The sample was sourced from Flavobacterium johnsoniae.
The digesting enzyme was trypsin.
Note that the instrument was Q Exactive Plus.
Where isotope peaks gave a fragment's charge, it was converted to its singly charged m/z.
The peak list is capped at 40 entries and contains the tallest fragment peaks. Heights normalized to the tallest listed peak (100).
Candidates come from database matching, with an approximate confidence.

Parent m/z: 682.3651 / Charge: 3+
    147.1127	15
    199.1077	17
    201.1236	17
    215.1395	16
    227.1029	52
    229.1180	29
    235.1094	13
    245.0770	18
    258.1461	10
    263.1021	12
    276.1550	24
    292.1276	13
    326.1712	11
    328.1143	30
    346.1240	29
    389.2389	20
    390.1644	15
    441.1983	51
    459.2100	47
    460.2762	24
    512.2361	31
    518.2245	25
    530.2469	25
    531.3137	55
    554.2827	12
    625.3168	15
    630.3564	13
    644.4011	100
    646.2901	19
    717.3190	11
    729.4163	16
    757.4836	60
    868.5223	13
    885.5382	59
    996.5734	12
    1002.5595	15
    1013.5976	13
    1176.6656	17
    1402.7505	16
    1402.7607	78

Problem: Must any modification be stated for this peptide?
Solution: None.

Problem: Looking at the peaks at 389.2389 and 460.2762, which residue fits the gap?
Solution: For a gap of 71.0373, the match is alanine (A), with residue mass 71.0371.

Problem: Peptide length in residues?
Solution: It has 18 residues.

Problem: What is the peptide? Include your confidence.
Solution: IDETIAPEYQQLLAALEK
How sure: very strong, 99%
Runners-up: none in contention

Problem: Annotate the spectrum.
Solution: y1 147.1127, PE-CO internal 199.1077, a2 201.1236, TI internal 215.1395, PE internal 227.1029, b2 229.1180, DE internal 245.0770, y2-H2O 258.1461, y2 276.1550, YQ internal 292.1276, DET-H2O internal 328.1143, DET internal 346.1240, y3 389.2389, PEY internal 390.1644, b4-H2O 441.1983, b4 459.2100, y4 460.2762, PEYQ internal 518.2245, y5 531.3137, b5-H2O 554.2827, b6-H2O 625.3168, y6 644.4011, y7 757.4836, y8 885.5382, y9-NH3 996.5734, y9 1013.5976, y10 1176.6656, y12 1402.7607

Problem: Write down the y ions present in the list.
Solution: y1, y2, y3, y4, y5, y6, y7, y8, y9, y10 and y12.

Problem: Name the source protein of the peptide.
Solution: Peptidase S41 (BKM63_05905, A0A1J7BV11), residues 467 to 484 (other genes whose proteins hold it: 1).

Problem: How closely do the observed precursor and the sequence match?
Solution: Compared with the calculated m/z (682.3649), the error amounts to +0.3 ppm.